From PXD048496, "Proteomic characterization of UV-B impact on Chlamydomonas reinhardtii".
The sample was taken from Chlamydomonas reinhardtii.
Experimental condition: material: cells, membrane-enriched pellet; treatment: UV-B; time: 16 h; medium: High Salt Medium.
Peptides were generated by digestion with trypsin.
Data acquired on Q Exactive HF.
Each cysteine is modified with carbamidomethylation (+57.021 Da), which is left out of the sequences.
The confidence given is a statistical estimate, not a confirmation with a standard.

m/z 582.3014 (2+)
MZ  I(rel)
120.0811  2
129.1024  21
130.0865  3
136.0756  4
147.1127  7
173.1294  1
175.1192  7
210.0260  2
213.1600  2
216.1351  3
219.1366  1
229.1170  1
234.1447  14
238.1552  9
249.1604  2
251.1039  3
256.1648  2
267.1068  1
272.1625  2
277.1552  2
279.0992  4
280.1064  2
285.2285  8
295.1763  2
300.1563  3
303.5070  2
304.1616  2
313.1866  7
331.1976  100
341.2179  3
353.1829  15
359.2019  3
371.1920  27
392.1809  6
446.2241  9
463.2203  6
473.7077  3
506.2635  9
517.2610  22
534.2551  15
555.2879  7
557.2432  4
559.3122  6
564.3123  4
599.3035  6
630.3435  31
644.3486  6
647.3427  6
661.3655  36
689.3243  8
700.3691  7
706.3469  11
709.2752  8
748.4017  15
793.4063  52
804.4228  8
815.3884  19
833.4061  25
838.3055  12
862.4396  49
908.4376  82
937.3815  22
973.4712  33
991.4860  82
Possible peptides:
- (fo)-VKDYLADPSK (prob. 0.90)
Chemical formula: C52H82N12O18
Cleavages seen: 8 of 9
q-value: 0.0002
Source protein: 60S acidic ribosomal protein P0 (CHLRE_12g520500v5, A8J5Z0)
Position in protein: 273-282
Species: Chlamydomonas reinhardtii
What each peak is:
- 331.1976: y(3)
- 908.4376: y(8)
- 793.4063: y(7)
- 630.3435: y(6)
- 371.1920: b(3)
- 833.4061: b(7)
- 517.2610: y(5)
- 129.1024: y(1)-18
- 815.3884: b(7)-18
- 353.1829: b(3)-18
- 534.2551: b(4)
- 234.1447: y(2)
- 238.1552: b(2)-18
- 506.2635: a(4)
- 446.2241: y(4)
- 313.1866: y(3)-18
- 700.3691: b(6)-18
- 147.1127: y(1)
- 463.2203: internal DYLA
- 647.3427: b(5)
- 392.1809: internal DYL
- 279.0992: internal DY
- 136.0756: imm Y
- 130.0865: y(1)-17
- 251.1039: internal DY-28
- 216.1351: y(2)-18
- 300.1563: internal LAD
- 249.1604: internal YL-28
- 256.1648: b(2)
- 277.1552: internal YL